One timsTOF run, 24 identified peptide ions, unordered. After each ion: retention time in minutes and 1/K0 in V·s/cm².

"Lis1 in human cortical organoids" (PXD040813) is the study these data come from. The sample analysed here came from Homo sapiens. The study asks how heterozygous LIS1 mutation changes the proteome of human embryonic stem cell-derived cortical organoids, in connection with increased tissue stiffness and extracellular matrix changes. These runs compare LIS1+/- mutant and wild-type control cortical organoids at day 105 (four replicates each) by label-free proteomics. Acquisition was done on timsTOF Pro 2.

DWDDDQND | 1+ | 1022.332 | 22.5 min | 1.338
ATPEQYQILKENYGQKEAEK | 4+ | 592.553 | 31.3 min | 0.818
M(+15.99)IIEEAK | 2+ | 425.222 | 11.0 min | 0.779
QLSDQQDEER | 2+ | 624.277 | 6.3 min | 0.857
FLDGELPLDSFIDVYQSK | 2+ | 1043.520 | 93.1 min | 1.135
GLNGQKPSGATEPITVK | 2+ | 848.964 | 23.1 min | 1.051
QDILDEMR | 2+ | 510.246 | 43.0 min | 0.830
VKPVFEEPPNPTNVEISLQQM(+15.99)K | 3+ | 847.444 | 57.5 min | 0.947
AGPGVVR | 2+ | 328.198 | 6.0 min | 0.663
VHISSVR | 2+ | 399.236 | 6.8 min | 0.723
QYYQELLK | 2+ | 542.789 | 38.8 min | 0.886
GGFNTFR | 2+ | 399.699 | 19.9 min | 0.680
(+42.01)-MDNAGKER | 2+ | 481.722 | 6.9 min | 0.820
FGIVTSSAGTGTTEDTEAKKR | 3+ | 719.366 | 22.8 min | 0.892
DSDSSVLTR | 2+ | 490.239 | 15.0 min | 0.793
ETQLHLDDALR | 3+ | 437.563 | 37.3 min | 0.741
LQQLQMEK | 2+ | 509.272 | 20.0 min | 0.816
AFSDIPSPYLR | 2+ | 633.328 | 53.5 min | 0.907
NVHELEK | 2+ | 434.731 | 1.8 min | 0.760
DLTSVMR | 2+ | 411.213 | 33.2 min | 0.724
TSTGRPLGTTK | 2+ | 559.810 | 3.7 min | 0.854
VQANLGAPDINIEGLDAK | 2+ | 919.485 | 60.3 min | 1.065
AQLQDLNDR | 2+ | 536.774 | 17.3 min | 0.827
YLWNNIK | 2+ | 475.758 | 44.3 min | 0.781